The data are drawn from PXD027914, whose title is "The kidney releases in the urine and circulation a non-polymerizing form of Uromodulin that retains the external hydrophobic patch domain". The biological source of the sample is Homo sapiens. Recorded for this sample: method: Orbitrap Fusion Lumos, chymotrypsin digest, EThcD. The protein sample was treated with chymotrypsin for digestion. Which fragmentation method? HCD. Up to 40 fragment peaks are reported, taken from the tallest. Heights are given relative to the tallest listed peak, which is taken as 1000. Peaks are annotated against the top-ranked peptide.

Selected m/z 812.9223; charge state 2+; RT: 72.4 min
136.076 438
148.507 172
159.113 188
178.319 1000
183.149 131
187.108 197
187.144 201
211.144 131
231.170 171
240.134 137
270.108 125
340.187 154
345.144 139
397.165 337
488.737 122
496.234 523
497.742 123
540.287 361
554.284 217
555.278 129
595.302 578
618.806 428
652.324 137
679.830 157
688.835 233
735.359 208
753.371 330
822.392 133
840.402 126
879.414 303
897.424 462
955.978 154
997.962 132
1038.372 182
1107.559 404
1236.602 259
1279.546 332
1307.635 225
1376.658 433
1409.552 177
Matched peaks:
159.113  int. SV-CO
183.149  int. PL-CO
187.108  int. SV
211.144  int. PL
231.170  y2
340.187  int. PLE
397.165  b3
488.737  b10-H2O++
496.234  b4
497.742  b10++
554.284  b11++
595.302  b5
618.806  b12++
652.324  b6
688.835  b14-H2O++
735.359  b7-H2O
753.371  b7
822.392  b8-H2O
840.402  b8
879.414  b9-H2O
897.424  b9
1107.559  b11
1236.602  b12
1307.635  b13
1376.658  b14-H2O
Candidate: VC(+57.02)HVVGTSGPLEASVL, 99%
Mods: carbamidomethylation on C2 | Chemical formula: C70H117N19O23S | From protein: Basement membrane-specific heparan sulfate proteoglycan core protein (HSPG2, P98160) | Organism: Homo sapiens | Observed mass: 1623.830 Da | Residues the ladder does not order: V1-H3, V15-L16